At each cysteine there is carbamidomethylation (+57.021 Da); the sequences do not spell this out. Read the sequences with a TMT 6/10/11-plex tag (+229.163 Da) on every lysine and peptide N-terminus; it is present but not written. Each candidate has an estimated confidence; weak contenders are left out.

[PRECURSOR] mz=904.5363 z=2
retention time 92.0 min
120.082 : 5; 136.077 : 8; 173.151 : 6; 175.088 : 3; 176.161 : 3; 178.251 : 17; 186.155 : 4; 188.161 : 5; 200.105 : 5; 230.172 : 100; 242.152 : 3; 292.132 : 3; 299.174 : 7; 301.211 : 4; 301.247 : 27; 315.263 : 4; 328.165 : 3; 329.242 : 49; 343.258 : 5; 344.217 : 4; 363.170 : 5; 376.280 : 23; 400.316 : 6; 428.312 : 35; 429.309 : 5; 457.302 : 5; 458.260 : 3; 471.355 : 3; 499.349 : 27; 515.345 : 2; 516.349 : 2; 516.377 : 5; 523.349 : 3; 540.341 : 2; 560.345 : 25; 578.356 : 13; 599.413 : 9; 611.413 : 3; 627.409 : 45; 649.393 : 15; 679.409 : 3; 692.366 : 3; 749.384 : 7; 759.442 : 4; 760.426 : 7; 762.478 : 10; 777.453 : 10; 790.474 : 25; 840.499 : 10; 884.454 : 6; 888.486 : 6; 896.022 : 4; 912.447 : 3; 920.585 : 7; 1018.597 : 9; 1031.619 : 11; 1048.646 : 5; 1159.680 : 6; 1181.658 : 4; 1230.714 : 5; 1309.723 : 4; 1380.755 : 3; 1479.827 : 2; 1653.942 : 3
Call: VVAQYLQQAW[Oxidation]K
Assignment confidence: 0.90
Could also be: n/a
Error: +10.1 ppm | Source protein: Extracellular solute-binding protein family 5 (Dhaf_3016, B8FZX8) | Residues: 404-414 | Organism: Desulfitobacterium hafniense | Order taken from the database: L6-Q7
Assigned peaks: imm. Y (136.08), AQ internal (200.11), cleaved tag (230.17), LQ internal (242.15), QY internal (292.13), VAQ internal (299.17), a1 (301.25), QQA internal (328.17), b1 (329.24), AQY internal (363.17), y1 (376.28), a2 (400.32), b2 (428.31), a3 (471.36), b3 (499.35), y2-H2O (560.35), y2 (578.36), a4 (599.41), b4 (627.41), y3 (649.39), y4-H2O (759.44), y4-NH3 (760.43), a5 (762.48), y4 (777.45), b5 (790.47), y5-NH3 (888.49), precursor-NH3(2+) (896.02), y6 (1018.60), b7 (1031.62), b8 (1159.68), y7 (1181.66), b9 (1230.71), y8 (1309.72), y9 (1380.76), y10 (1479.83)

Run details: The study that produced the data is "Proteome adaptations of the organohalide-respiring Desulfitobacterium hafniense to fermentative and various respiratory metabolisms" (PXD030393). Material from Desulfitobacterium hafniense DCB-2 was analysed. Conditions of this sample: strain: DCB-2; material: cells; extract: OFF-Gel peptide fraction; fraction: 12. Peptides were generated by digestion with trypsin. Mass spectrometer Orbitrap Fusion Lumos, fragmentation HCD.